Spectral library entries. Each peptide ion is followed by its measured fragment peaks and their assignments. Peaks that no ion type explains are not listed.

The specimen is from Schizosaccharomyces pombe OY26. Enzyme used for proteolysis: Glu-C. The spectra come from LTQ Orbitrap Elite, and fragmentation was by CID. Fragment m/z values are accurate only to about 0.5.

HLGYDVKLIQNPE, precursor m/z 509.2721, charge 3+
245.06 <2551> y_2 / 359.16 <744> y_3 / 463.92 <479> b_8++ / 469.27 <244> y_4-H2O / 520.52 <779> b_9++ / 576.23 <1228> b_10-NH3++ /
584.58 <2769> b_10++ / 586.33 <634> b_5 / 641.71 <10000> b_11++ / 685.36 <906> b_6 / 686.36 <251> b_6 13C
Assignment confidence: 99%

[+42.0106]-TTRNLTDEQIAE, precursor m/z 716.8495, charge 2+
218.99 <592> y_2 / 332.32 <387> y_3 / 373.19 <325> a_3 / 460.22 <408> y_4 / 542.37 <1179> b_9-H2O++ / 551.26 <1899> b_9++ /
589.31 <289> y_5 / 598.92 <1425> b_10-H2O++ / 607.81 <10000> b_10++ / 628.41 <1985> b_5 / 643.30 <7461> b_11++ / 729.36 <1672> b_6 /
805.48 <470> y_7 / 844.38 <1466> b_7 / 973.46 <1783> b_8 / 1083.59 <296> b_9-H2O / 1101.50 <6182> b_9 / 1214.58 <5239> b_10
Assignment confidence: 99%